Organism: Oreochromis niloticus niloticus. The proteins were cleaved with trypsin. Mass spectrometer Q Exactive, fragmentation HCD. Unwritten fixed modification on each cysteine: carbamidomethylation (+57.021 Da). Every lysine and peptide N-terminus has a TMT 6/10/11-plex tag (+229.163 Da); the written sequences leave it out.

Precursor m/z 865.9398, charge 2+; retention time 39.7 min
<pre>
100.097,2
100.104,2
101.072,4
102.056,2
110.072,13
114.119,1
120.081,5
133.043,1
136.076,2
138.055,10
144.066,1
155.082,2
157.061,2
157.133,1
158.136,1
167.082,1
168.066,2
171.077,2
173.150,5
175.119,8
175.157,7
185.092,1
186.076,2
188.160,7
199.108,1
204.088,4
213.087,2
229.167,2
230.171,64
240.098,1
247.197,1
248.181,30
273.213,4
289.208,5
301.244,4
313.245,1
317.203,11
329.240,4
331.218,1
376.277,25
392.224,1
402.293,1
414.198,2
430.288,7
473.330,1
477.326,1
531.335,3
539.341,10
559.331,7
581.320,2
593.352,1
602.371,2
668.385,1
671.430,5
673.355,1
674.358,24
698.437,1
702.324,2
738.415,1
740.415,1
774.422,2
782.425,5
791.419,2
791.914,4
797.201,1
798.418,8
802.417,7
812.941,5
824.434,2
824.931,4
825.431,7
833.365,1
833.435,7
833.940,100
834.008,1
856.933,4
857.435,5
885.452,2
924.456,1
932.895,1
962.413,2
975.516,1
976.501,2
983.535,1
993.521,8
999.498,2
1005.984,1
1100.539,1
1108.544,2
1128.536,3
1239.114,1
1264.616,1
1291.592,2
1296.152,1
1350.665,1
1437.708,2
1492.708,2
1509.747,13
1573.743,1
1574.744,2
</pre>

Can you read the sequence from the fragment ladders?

Precursor (2+) at m/z 865.9398: neutral mass 1729.865 Da.

y ladder, read from the C-terminal end, beginning with water plus a proton (19.018):
y1 376.277: +357.259 = K(+229.16)
y2 539.341: +163.064 = Y
y3 668.385: +129.044 = E
y4 782.425: +114.040 = N
The whole peptide (MH+) lies 948.45 above the last y ion, matching a gap, left open

b ions in order from the N-terminus, measured from a proton (1.007):
b1 317.203: +316.196 = S with the terminal +229.16
b2 430.288: +113.085 = L/I
b3 559.331: +129.043 = E
b4 674.358: +115.027 = D
b5 802.417: +128.059 = Q

From b 802.417, y 782.425 and the neutral mass: 147.04 = M(+15.99)

Sequence matched: SLEDQM[+15.9949]NEYK (theoretical mass 1729.860 Da). These steps cannot tell L from I.

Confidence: 99%
Peak annotations: 101.07: imm(Q); 102.06: imm(E); 136.08: imm(Y); 230.17: intact tag; 289.21: a1+; 317.20: b1+; 376.28: y1+; 402.29: a2+; 430.29: b2+; 531.34: a3+; 539.34: y2+; 559.33: b3+; 668.39: y3+; 674.36: b4+; 774.42: a5+; 782.43: y4+; 802.42: b5+; 833.94: precursor-CH4SO++; 856.93: precursor-H2O++; 857.44: precursor-H2O++ M+1; 885.45: b6-CH4SO+; 993.52: y6-CH4SO+; 999.50: b7-CH4SO+; 1108.54: y7-CH4SO+; 1128.54: b8-CH4SO+